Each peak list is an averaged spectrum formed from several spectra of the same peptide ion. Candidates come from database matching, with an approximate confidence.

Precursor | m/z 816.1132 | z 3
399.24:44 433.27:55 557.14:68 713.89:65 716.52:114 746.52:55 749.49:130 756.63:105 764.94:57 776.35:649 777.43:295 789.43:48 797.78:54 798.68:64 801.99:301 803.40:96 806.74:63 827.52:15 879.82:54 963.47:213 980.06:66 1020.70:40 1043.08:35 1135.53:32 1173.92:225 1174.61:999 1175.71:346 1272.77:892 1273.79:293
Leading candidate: (itraq8)-QIGISC(cam)PIVPGIMPINNYR, 0.90
Calculated monoisotopic mass: 2445.3179 Da
Bonds covered: 8 of 18
Protein match: Methylenetetrahydrofolate reductase (NADH) 2 (MTHFR2, O80585)
Protein positions: 210-228
Taxon: Arabidopsis thaliana
Order taken from the database: I2-I4, P7-I8, P10-G11, I12-M13, P14-R19
Fragment annotation:
776.35	y6
1020.70	y8
1174.61	y10
433.27	b1
716.52	b4
803.40	b5
963.47	b6
1173.92	b8
1272.77	b9
713.89	b11²⁺
777.43	y6 isotope
1175.71	y10 isotope

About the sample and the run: The sample comes from Arabidopsis thaliana. These are CID spectra. The fragment scans are low resolution (about ±0.5 m/z).